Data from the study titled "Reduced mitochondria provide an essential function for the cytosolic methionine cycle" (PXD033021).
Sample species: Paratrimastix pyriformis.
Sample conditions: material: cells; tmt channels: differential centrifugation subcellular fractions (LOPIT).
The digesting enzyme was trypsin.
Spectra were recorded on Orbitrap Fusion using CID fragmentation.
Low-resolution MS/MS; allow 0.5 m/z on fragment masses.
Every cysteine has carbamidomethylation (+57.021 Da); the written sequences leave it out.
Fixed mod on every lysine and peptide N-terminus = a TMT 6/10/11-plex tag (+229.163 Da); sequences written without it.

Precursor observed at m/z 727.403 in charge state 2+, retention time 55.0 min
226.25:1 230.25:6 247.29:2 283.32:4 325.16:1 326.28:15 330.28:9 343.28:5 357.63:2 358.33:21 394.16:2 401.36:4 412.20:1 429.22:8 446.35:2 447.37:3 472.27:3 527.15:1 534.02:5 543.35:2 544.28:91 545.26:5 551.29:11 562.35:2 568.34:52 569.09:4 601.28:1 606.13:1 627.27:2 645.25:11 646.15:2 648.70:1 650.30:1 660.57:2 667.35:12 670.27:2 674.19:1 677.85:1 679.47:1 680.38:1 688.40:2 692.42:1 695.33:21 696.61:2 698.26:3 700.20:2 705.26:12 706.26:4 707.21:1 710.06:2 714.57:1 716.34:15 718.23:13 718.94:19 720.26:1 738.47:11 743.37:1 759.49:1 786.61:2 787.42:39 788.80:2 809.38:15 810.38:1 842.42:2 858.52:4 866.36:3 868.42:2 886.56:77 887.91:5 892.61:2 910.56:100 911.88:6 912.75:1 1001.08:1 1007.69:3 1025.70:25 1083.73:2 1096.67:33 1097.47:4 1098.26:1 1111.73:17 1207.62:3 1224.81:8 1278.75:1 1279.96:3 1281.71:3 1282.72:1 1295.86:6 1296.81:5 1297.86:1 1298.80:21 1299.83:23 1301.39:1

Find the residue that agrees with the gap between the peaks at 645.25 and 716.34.
They sit 71.09 apart, and that matches alanine (A) (residue mass 71.04).

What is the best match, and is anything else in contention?
QADTAAVPQPAR
How sure: almost certain
Could also be: none

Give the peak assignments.
y9: 910.56
b3: 544.28
b7: 886.56
y5: 568.34
b6: 787.42
y11: 1096.67
y10: 1025.70
b1: 358.33
b9: 1111.73
y8: 809.38
y3-NH3: 326.28
b5: 716.34
prec-H2O++: 718.23
y6: 667.35
b4: 645.25
y7: 738.47
y5-NH3: 551.29
a1: 330.28
b2: 429.22
y3: 343.28
b3 13C: 545.26
a2: 401.36
a7: 858.52
y10-H2O: 1007.69
b5-H2O: 698.26
y9-H2O: 892.61
b4-H2O: 627.27
b4 13C: 646.15
y8 13C: 810.38